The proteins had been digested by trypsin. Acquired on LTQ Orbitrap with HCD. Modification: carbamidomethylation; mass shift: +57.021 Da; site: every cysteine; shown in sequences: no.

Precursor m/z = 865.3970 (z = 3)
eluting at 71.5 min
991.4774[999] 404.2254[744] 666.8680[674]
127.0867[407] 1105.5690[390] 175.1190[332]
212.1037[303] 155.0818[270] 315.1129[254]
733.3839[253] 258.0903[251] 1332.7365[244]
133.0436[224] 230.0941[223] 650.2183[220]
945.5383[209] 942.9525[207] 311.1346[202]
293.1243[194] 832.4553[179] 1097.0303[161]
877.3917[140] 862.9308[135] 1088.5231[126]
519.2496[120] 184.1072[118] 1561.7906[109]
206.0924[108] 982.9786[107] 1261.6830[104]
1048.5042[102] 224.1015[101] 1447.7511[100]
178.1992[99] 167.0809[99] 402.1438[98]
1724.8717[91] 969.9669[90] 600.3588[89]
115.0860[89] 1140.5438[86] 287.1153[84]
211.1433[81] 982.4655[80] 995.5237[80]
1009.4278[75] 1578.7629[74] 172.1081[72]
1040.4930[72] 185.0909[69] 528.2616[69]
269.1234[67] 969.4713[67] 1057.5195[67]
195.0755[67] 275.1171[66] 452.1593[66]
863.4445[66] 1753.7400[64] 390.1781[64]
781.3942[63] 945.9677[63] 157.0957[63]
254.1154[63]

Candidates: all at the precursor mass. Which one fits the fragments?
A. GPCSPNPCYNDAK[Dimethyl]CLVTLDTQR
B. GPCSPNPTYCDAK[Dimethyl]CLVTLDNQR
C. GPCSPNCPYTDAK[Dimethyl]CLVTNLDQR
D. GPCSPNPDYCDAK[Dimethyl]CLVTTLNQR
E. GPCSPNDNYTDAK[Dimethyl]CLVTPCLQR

A, i.e. GPCSPNPCYNDAK[Dimethyl]CLVTLDTQR.

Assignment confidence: good, 90%
Peaks accounted for: 175.1190 (y1) | 404.2254 (y3) | 519.2496 (y4) | 733.3839 (y6) | 832.4553 (y7) | 945.5383 (y8) | 1105.5690 (y9) | 1261.6830 (y10) | 1332.7365 (y11) | 666.8680 (y11++) | 1447.7511 (y12) | 1561.7906 (y13) | 781.3942 (y13++) | 1724.8717 (y14) | 862.9308 (y14++) | 942.9525 (y15++) | 991.4774 (y16++) | 1048.5042 (y17++) | 1097.0303 (y18++) | 1140.5438 (y19++) | 155.0818 (b2) | 315.1129 (b3) | 402.1438 (b4) | 982.4655 (y16-H2O++) | 127.0867 (a2) | 287.1153 (a3) | 157.0957 (internal-SP-CO) | 167.0809 (internal-SP-H2O) | 184.1072 (internal-PN-CO) | 185.0909 (internal-SP) | 212.1037 (internal-PN) | 230.0941 (internal-PC-CO) | 258.0903 (internal-PC) | 133.0436 (imm C(cam))